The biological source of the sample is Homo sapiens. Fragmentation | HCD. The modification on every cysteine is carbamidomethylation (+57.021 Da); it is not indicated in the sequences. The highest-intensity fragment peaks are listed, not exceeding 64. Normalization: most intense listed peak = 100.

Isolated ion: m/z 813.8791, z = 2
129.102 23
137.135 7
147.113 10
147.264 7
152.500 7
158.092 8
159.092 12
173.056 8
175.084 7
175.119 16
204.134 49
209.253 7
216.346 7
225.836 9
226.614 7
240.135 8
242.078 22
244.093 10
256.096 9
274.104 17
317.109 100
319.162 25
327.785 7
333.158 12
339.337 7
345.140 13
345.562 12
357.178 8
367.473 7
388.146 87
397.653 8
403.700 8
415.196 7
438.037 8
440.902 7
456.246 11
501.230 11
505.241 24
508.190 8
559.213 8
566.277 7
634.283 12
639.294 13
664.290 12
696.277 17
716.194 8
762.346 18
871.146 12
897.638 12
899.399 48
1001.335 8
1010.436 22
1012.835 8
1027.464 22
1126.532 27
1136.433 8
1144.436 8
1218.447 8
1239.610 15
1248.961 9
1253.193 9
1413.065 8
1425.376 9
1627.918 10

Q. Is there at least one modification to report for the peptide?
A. Yes, the peptide has carbamylation on the N-terminus.

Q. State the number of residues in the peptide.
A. 14 residues.

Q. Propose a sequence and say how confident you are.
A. (carb)-TDGALVQHQEWDGK (very high)

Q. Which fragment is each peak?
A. {"y1": 147.113, "y2": 204.134, "y3": 319.162, "y4": 505.241, "y5": 634.283, "y6": 762.346, "y7": 899.399, "y8": 1027.464, "y9": 1126.532, "y10": 1239.610, "b3": 317.109, "b4": 388.146, "b5": 501.230, "y1-18": 129.102, "y8-17": 1010.436, "b2-18": 242.078, "DG internal": 173.056, "DGA internal": 244.093, "DGAL internal": 357.178, "QEWD internal": 559.213, "immonium W": 159.092}

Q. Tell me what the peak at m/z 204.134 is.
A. m/z 204.134 = y2; the last 2 residues (GK), charge 1+.